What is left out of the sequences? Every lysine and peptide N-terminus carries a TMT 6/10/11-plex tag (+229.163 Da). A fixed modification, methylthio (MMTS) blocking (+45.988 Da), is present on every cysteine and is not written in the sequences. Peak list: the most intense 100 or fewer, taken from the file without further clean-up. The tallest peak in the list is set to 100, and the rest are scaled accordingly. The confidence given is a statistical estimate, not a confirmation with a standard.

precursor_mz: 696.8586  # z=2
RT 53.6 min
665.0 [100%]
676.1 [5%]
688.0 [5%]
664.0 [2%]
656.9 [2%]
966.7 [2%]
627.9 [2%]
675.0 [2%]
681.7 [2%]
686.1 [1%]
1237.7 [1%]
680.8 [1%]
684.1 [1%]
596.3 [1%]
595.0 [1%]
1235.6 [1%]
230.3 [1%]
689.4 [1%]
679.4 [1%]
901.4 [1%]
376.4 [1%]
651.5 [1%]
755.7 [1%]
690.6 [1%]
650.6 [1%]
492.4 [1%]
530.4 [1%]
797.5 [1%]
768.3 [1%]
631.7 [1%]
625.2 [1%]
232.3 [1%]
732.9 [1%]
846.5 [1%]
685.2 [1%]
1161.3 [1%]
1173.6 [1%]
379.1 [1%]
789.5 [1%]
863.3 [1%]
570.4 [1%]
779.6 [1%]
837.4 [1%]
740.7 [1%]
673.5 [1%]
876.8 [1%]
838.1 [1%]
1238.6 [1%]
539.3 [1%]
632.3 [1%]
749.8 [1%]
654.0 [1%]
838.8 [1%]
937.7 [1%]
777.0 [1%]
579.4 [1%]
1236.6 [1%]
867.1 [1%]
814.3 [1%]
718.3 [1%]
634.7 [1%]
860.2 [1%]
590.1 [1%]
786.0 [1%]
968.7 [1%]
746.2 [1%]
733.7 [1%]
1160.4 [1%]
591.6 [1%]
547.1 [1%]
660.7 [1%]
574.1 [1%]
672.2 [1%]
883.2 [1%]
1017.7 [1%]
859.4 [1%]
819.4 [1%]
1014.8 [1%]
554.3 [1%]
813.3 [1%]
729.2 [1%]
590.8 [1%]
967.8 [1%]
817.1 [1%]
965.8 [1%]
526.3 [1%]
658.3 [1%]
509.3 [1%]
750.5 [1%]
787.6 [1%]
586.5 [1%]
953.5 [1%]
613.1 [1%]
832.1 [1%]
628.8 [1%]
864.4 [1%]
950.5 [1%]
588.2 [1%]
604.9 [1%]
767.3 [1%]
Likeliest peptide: CISAM[Oxidation]GYK
Certainty: 0.90
Mods: oxidation on M5 | Molecular formula: C54[13C]8H103N11[15N]2O16S3 | Calculated mass: 1391.7017 Da | Mass error: +0.7 ppm | Intensity explained: 2% | Bond coverage: 0 of 7 | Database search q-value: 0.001 | Taxon: Homo sapiens | Neutral mass: 1391.703 Da | Order taken from the database: C1-K8
Ion assignments: precursor-H2O++ (688.0)

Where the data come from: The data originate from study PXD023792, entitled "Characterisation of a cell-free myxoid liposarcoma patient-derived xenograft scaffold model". The biological material was derived from Homo sapiens. The sample: material: decellularised tumour scaffold; clinical group: myxoid liposarcoma. Digest: trypsin. Fragmentation was carried out by CID, with Orbitrap Fusion as the instrument. Low-resolution MS/MS; allow 0.5 m/z on fragment masses.